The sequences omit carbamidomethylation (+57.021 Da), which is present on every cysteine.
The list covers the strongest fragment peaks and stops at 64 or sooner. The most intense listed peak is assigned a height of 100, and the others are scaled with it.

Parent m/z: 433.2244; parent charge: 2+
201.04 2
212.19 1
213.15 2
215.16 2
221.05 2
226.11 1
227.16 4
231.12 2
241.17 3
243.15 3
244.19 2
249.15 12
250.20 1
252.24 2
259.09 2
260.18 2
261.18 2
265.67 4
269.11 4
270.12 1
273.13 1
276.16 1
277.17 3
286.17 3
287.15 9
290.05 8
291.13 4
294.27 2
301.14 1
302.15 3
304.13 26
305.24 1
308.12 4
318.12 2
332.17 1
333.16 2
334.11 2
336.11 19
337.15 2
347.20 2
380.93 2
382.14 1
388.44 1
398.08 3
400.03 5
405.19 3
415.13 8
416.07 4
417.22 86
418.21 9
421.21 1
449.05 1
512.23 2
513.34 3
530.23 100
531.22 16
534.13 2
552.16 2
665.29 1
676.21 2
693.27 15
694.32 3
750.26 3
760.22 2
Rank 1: DGYIIER 99%
Modified residues: none
Elemental formula: C38H60N10O13
Precursor error: +0.1 ppm
From protein: Coproporphyrinogen III oxidase (cgoX, P32397)
Species: Bacillus subtilis
Measured neutral mass: 864.434 Da
Order not fixed by the main ion series: E6-R7
Interpreted peaks:
304.13 → y2
417.22 → y3
530.23 → y4
265.67 → y4++
693.27 → y5
347.20 → y5++
750.26 → y6
336.11 → b3
286.17 → y2-H2O
287.15 → y2-NH3
513.34 → y4-NH3
308.12 → a3
418.21 → y3 M+1
531.22 → y4 M+1
694.32 → y5 M+1

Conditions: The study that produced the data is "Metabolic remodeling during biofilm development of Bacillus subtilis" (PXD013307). The specimen is from Bacillus subtilis subsp. subtilis NCIB 3610 = ATCC 6051 = DSM 10. The peptides come from proteins digested with trypsin. Fragmentation was done with HCD. MS2 resolution: low (0.5 m/z tolerance).